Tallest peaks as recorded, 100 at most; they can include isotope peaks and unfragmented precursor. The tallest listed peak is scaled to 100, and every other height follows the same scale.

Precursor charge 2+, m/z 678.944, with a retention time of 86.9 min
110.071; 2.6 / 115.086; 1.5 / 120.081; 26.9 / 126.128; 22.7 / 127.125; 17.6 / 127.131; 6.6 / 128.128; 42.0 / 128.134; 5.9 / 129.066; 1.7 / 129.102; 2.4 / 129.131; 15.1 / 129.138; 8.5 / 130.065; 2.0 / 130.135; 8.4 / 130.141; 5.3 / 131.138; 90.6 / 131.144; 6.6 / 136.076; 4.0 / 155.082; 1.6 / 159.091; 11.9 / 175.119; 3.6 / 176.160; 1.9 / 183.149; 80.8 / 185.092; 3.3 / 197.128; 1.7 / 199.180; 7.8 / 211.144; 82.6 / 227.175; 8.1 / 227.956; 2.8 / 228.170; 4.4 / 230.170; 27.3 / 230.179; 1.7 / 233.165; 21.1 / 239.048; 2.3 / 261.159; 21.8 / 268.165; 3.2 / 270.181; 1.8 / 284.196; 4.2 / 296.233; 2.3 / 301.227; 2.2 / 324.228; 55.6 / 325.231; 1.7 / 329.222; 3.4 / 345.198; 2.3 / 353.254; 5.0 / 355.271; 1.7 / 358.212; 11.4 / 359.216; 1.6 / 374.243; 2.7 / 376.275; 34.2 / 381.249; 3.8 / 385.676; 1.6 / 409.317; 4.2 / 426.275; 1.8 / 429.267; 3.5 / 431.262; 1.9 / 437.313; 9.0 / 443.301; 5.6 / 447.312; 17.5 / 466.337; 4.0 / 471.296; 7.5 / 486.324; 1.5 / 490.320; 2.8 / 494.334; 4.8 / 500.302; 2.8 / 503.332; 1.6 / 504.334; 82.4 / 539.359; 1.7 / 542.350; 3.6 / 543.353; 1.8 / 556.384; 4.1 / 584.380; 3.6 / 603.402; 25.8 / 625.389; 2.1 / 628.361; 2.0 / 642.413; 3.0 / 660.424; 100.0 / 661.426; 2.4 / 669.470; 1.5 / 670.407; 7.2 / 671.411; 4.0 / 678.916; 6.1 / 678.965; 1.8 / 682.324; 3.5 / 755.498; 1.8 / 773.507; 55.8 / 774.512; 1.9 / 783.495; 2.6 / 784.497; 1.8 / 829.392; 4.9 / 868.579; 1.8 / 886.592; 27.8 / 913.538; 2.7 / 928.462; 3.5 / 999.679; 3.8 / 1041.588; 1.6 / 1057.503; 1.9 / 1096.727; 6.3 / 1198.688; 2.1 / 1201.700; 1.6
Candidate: FLPILLGVGAK(tmt)
Probability correct: 0.99
Other contenders: none in contention
Mods: a TMT 6/10/11-plex tag on K11; Elemental formula: C64[13C]4H114N13[15N]O14; Cleavages seen: 9 of 10; Protein match: LD17368p (Osi6, Q9XZ15); Residues whose order the peaks leave open: F1-L2
Interpreted peaks:
- 120.081: immonium F
- 126.128: reporter ion
- 127.125: reporter ion
- 127.131: reporter ion
- 128.128: reporter ion
- 128.134: reporter ion
- 129.066: GA internal
- 129.131: reporter ion
- 129.138: reporter ion
- 130.135: reporter ion
- 130.141: reporter ion
- 131.138: reporter ion
- 131.144: reporter ion
- 183.149: LP-CO internal
- 199.180: IL-CO internal
- 211.144: LP internal
- 227.175: IL internal
- 230.170: tag ion
- 233.165: a2
- 261.159: b2
- 270.181: LGV internal
- 284.196: LLG internal
- 324.228: LPI internal
- 325.231: LPI internal isotope
- 358.212: b3
- 359.216: b3 isotope
- 376.275: y1
- 437.313: LPIL internal
- 443.301: a4
- 447.312: y2
- 471.296: b4
- 486.324: y3-H2O
- 494.334: PILLG internal
- 504.334: y3
- 556.384: a5
- 584.380: b5
- 603.402: y4
- 660.424: y5
- 661.426: y5 isotope
- 773.507: y6
- 774.512: y6 isotope
- 886.592: y7
- 999.679: y8
- 1096.727: y9

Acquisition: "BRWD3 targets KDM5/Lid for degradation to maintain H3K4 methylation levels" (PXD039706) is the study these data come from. The sample originates from Drosophila melanogaster. Recorded for this sample: material: embryos; time: 18-24 h after egg laying; extract: anti-HA immunoprecipitation; mixed conditions: BRWD3-HA IP and Oregon-R control IP, 3 replicates each. Cleaved with trypsin. The instrument in this experiment was Orbitrap Fusion; ions were fragmented by HCD.